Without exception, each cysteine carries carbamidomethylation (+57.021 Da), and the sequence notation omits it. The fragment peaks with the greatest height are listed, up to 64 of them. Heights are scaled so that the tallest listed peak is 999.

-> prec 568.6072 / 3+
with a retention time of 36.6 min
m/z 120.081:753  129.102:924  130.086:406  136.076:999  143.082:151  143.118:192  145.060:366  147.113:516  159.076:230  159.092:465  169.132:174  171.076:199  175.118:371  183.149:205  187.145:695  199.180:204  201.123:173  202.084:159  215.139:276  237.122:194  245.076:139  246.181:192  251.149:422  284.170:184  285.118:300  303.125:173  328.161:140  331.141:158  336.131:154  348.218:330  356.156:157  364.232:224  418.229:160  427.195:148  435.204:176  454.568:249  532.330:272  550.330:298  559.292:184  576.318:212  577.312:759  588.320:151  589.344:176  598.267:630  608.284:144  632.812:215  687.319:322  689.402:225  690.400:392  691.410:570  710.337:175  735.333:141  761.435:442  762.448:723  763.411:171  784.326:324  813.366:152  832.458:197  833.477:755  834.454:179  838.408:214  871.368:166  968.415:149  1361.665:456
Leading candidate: unidentified

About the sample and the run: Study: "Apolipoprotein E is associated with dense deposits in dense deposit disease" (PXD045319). Taxonomy: Homo sapiens. Sample conditions: material: laser-microdissected glomeruli (FFPE kidney biopsy). Proteolysis: trypsin.